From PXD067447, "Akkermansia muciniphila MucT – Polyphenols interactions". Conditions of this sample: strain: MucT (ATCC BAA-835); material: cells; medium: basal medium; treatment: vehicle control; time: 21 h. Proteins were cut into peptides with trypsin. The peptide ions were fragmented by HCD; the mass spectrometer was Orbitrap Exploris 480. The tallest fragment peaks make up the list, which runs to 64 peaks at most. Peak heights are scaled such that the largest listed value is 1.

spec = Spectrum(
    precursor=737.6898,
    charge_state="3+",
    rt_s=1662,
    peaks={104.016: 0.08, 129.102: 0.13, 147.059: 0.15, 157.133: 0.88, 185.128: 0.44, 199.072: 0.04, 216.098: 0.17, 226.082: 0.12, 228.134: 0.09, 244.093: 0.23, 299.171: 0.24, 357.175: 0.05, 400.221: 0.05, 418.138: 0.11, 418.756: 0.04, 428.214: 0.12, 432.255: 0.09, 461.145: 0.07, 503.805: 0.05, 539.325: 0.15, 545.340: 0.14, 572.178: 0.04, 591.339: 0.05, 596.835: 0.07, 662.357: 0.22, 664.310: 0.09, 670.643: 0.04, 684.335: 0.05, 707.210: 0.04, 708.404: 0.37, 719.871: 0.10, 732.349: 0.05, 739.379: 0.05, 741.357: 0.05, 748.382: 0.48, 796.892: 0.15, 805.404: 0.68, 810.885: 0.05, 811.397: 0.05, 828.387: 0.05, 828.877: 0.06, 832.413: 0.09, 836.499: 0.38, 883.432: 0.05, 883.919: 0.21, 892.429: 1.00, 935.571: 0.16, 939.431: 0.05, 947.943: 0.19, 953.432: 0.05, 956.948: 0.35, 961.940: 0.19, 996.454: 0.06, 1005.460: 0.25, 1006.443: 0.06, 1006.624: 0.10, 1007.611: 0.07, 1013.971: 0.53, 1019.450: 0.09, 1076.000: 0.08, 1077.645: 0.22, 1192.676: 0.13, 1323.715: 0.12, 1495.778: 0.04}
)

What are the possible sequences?
ALNEC(+71.04)NGDMDAAVKYLREK - 90%

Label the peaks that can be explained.
y15(2+) (892.429), a2 (157.133), y14(2+) (805.404), y17(2+) (1013.971), y13(2+) (748.382), b2 (185.128), y6 (836.499), y5 (708.404), y16(2+) (956.948), y17-NH3(2+) (1005.460), b3 (299.171), internal NE (244.093), y9 (1077.645), y11(2+) (662.357), y15-NH3(2+) (883.919), y16-H2O(2+) (947.943), internal NE-CO (216.098), y7 (935.571), y14-NH3(2+) (796.892), y9(2+) (539.325), y4 (545.340), y1-H2O (129.102), y10 (1192.676), b4 (428.214), y11 (1323.715), internal NE-H2O (226.082), internal NEC(+71.04) (418.138), y12(2+) (719.871), y3 (432.255), internal LN (228.134), internal C(+71.04)NGD (461.145), y10(2+) (596.835), y15-H2O(2+) (883.432), a4 (400.221), internal LNE (357.175), y8(2+) (503.805), y13-H2O(2+) (739.379), y6(2+) (418.756)

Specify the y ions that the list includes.
y3, y4, y5, y6, y7, y8, y9, y10, y11, y12, y13, y14, y15, y16 and y17.

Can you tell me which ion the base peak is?
The peak at m/z 892.429 belongs to y15(2+), i.e. the last 15 residues (CNGDMDAAVKYLREK), charge 2+.

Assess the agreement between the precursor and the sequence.
That is an error of +0.7 ppm, since the calculated m/z is 737.6893.

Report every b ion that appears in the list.
b2, b3 and b4.